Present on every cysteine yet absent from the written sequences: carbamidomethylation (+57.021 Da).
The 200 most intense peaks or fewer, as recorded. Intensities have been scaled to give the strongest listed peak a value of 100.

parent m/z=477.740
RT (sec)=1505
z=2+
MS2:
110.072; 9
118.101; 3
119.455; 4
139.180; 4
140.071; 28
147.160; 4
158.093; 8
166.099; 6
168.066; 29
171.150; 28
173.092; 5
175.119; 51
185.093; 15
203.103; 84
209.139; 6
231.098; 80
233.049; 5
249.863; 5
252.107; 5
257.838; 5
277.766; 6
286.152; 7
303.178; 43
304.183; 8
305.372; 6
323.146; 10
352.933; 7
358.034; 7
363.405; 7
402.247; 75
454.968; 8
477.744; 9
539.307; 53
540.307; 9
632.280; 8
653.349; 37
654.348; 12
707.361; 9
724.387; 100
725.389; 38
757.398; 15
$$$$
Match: TEANHVQR (99%)
PTMs: none
Elemental formula: C38H63N15O14
Monoisotopic mass: 953.4679 Da
Intensity explained: 75%
Cleavages seen: 6 of 7
From protein: Sodium/hydrogen exchanger 9B2 (SLC9B2, Q86UD5)
Location: 64-71
Protein's organism: Homo sapiens
Order not fixed by the main ion series: T1-E2
Matched peaks: 175.119: y1, 303.178: y2, 402.247: y3, 539.307: y4, 653.349: y5, 724.387: y6, 231.098: b2, 158.093: y1-NH3, 286.152: y2-NH3, 707.361: y6-NH3, 203.103: a2, 477.744: parent²⁺, 323.146: int ANH, 110.072: imm(H), 304.183: y2 iso1, 540.307: y4 iso1, 654.348: y5 iso1, 725.389: y6 iso1

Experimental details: The biological source of the sample is Homo sapiens. The method of fragmentation was HCD.